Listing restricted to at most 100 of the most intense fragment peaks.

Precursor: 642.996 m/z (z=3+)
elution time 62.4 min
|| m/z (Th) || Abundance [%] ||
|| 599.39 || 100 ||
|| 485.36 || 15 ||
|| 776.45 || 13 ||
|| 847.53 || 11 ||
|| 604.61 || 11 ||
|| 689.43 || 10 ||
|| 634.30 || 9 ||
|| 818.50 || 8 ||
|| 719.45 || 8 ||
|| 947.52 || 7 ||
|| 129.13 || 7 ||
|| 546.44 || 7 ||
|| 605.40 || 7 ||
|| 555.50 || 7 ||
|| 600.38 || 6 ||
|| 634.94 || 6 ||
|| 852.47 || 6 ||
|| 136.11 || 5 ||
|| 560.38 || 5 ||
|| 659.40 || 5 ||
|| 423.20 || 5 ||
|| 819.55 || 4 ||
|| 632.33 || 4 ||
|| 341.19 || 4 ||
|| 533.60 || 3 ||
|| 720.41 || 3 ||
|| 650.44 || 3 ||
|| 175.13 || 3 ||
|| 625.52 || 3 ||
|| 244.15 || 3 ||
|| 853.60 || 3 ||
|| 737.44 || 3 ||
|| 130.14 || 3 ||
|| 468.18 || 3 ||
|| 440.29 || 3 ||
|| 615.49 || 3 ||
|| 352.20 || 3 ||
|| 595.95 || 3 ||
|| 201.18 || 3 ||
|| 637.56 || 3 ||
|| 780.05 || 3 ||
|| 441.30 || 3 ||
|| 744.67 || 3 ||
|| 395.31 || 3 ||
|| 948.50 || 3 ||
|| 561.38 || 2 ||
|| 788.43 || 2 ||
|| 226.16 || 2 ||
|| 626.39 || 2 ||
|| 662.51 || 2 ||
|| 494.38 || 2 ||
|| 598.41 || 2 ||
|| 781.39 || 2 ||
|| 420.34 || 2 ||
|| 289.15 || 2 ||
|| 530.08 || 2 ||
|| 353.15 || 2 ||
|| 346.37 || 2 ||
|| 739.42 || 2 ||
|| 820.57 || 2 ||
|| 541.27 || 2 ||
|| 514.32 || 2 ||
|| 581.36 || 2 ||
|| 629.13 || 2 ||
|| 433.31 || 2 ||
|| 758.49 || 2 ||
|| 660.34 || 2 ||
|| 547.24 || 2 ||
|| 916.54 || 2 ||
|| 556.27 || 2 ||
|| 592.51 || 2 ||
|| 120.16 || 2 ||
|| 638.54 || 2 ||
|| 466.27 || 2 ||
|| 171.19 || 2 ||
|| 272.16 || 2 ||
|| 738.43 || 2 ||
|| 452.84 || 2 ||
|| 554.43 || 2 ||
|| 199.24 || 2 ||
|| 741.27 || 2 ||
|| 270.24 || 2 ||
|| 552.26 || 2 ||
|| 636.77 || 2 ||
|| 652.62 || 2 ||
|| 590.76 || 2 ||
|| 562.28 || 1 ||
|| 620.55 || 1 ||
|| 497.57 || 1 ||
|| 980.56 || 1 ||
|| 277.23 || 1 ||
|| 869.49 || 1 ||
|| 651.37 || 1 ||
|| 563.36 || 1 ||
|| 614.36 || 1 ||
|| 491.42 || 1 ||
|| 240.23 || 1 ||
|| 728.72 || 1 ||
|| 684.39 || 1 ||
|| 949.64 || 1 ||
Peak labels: 818.50 y7; 947.52 y8; 555.50 b10²⁺; 852.47 b8; 650.44 b6; 175.13 y1; 853.60 b8 M+1; 737.44 b7; 440.29 b4; 352.20 b3-NH3; 780.05 y14²⁺; 948.50 y8 M+1; 662.51 b12²⁺; 420.34 y3; 289.15 y2; 738.43 b7 M+1; 651.37 b6 M+1
Peptide call: DRPAPISDKEVDAIMNR, very high
Mods: none
Monoisotopic mass: 1925.9629 Da
Share of listed intensity explained: 14%
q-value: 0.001
Precursor neutral mass: 1925.966 Da
Stretches of unproven order: D1-P3, P5-I6, V11-D12, A13-I14

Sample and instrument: Digestion enzyme: trypsin. MS/MS on Orbitrap Fusion, fragmentation by HCD. Fragment m/z values are accurate only to about 0.5.